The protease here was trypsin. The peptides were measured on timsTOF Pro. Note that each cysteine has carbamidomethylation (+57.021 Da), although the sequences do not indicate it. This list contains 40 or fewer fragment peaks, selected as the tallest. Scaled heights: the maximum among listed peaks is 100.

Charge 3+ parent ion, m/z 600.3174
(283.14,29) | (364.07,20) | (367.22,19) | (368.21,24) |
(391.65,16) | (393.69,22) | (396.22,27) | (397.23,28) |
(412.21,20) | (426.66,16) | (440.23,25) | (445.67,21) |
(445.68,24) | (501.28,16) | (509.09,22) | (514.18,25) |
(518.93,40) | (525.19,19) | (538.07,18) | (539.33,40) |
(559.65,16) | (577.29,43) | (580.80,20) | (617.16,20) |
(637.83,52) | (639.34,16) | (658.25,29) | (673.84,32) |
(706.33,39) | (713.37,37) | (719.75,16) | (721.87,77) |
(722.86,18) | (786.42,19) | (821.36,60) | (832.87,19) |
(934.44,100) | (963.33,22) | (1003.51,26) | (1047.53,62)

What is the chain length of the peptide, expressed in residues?
The peptide is 16 residues long.

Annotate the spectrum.
440.23 [y4+] | 577.29 [y5+ +H] | 706.33 [y6+ +E] | 821.36 [y7+ +D] | 934.44 [y8+ +L] | 1047.53 [y9+ +L] | 580.80 [y10++ +I] | 637.83 [y11++ +N] | 721.87 [y13++ +PA] | 639.34 [b6+] | 713.37 [y13-NH3++] | 283.14 [internal PAN] | 396.22 [internal PANI]

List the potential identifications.
DLKPANILLDEHGHAR - 0.99

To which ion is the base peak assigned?
That peak, m/z 934.44, is y8+: the last 8 residues (LDEHGHAR), charge 1+.